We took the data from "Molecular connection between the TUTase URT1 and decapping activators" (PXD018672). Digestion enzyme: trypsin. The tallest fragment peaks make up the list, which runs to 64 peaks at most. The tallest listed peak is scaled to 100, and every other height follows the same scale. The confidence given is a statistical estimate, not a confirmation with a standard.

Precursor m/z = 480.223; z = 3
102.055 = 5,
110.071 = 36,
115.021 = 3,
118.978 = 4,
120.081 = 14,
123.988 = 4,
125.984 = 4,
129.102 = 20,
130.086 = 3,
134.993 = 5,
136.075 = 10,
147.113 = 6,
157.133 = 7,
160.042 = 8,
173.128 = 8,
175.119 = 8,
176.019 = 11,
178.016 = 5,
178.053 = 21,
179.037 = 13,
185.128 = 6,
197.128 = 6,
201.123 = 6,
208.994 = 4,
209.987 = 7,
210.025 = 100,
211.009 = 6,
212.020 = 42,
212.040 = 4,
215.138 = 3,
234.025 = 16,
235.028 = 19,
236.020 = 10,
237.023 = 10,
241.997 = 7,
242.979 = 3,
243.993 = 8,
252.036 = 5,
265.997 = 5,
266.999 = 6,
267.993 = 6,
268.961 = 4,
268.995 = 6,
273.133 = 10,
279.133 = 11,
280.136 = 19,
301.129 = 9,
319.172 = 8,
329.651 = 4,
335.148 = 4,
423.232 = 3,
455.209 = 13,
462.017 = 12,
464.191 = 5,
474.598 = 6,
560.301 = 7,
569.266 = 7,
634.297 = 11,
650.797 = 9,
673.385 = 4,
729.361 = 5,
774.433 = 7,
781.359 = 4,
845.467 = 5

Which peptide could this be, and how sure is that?
HYNKDFGIEC(+57.02)R 0.99

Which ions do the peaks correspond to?
102.055 [E immonium]; 110.071 [H immonium]; 120.081 [F immonium]; 136.075 [Y immonium]; 175.119 [y1]; 273.133 [a2]; 280.136 [y4-H2O²⁺]; 301.129 [b2]; 329.651 [b5²⁺]; 335.148 [y2]; 464.191 [y3]; 634.297 [y5]; 781.359 [y6]

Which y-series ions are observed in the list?
y1, y2, y3, y5 and y6.